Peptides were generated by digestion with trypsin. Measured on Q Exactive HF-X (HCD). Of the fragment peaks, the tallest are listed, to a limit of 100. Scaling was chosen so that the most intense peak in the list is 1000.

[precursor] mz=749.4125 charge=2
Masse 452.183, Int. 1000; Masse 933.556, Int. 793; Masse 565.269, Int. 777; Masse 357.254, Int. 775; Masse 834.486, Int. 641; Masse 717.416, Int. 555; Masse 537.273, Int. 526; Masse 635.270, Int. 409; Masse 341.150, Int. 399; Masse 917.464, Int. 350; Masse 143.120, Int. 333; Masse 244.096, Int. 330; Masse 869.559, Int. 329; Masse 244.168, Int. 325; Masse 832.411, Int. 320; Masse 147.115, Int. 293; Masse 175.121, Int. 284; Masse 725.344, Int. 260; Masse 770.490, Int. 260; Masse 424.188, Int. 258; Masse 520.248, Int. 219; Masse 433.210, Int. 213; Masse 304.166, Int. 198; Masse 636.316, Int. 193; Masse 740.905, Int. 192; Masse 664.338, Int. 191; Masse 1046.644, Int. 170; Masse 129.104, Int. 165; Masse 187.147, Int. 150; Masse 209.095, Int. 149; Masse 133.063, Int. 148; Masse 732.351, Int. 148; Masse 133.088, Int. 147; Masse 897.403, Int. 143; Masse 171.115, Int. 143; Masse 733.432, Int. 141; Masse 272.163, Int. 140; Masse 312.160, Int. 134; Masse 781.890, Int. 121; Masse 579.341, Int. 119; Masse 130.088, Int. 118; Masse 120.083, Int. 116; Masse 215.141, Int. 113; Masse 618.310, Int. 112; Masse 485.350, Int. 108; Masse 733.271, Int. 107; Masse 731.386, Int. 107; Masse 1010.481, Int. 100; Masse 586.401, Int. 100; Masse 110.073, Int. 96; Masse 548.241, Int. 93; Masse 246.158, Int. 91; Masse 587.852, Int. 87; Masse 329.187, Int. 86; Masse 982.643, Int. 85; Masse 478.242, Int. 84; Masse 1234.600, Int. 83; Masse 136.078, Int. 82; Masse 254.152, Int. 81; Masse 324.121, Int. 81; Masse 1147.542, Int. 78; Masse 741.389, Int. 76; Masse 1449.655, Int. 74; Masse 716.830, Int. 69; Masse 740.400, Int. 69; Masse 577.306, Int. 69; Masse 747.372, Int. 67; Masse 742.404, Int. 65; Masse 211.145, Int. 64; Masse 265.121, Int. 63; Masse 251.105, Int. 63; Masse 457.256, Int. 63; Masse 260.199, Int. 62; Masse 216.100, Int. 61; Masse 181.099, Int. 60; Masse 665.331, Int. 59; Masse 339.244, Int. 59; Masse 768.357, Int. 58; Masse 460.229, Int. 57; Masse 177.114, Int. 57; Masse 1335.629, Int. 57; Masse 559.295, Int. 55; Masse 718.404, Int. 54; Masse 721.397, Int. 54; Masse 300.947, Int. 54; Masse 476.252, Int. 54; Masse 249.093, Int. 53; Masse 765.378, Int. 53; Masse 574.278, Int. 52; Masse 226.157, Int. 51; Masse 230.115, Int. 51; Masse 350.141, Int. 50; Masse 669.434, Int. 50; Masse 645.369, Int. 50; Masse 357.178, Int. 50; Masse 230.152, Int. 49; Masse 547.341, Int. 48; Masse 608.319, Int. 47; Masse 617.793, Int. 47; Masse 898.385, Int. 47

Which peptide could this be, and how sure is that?
(-17.03)-QPDQIVTM(+15.99)TKPLK
P(correct): 0.99
Not ruled out: nothing close

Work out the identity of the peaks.
| m/z | ion |
|---|---|
| 129.104 | y1-18 |
| 130.088 | y1-17 |
| 147.115 | y1 |
| 181.099 | a2 |
| 209.095 | b2 |
| 260.199 | y2 |
| 324.121 | b3 |
| 339.244 | y3-18 |
| 341.150 | internal PDQ |
| 350.141 | internal TM(+15.99)T |
| 357.254 | y3 |
| 424.188 | a4 |
| 452.183 | b4 |
| 478.242 | internal TM(+15.99)TK |
| 485.350 | y4 |
| 537.273 | a5 |
| 548.241 | b5-17 |
| 565.269 | b5 |
| 579.341 | y10-17^2 |
| 586.401 | y5 |
| 587.852 | y10^2 |
| 645.369 | y11^2 |
| 664.338 | b6 |
| 669.434 | y6-64 |
| 717.416 | parent-64^2 |
| 733.432 | y6 |
| 740.400 | parent-18^2 |
| 740.905 | parent-17^2 |
| 747.372 | b7-18 |
| 770.490 | y7-64 |
| 834.486 | y7 |
| 869.559 | y8-64 |
| 933.556 | y8 |
| 982.643 | y9-64 |
| 1046.644 | y9 |

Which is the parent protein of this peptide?
PhnD/SsuA/transferrin family substrate-binding protein (C122C_0268, A0A9Q3SWY1, Leuconostoc gasicomitatum), residues 50 to 62.

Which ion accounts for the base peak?
m/z 452.183 = b4; the first 4 residues (QPDQ), charge 1+.

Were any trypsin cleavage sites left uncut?
No missed sites.